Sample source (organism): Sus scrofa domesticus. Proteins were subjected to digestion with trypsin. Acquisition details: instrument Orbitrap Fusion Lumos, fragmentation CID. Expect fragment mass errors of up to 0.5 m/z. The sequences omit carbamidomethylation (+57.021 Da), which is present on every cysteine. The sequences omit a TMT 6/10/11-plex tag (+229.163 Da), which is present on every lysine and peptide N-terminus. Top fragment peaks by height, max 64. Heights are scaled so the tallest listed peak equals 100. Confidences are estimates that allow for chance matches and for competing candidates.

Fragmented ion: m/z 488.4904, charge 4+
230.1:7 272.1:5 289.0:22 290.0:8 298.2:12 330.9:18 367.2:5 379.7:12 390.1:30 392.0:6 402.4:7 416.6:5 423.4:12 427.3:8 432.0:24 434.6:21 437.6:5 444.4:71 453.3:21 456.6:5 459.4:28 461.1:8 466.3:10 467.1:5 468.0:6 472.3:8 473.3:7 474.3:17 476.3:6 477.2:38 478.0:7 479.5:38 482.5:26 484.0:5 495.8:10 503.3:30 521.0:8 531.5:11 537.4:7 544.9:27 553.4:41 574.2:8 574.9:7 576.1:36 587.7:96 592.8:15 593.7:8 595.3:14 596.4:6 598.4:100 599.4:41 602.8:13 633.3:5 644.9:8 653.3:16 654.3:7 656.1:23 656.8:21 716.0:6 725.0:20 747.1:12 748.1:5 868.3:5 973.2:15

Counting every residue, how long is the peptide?
16 residues.

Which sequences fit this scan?
1. ACDGNVDHAAAHITNR - 99%

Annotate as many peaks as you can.
289.0 [y2]; 390.1 [y3]; 503.3 [y4]; 427.3 [y8²⁺]; 495.8 [y9²⁺]; 330.9 [y9³⁺]; 553.4 [y10²⁺]; 602.8 [y11²⁺]; 459.4 [y13³⁺]; 461.1 [b2]; 576.1 [b3]; 633.3 [b4]; 747.1 [b5]; 656.1 [b11²⁺]; 725.0 [b12²⁺]; 272.1 [y2-NH3]; 748.1 [b5 iso1]

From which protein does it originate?
NEDD8 ultimate buster 1 (NUB1, A0A0B8RTF0), residues 398 to 413.

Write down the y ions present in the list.
y2, y3, y4, y8, y9, y10, y11 and y13.

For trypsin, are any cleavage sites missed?
Zero.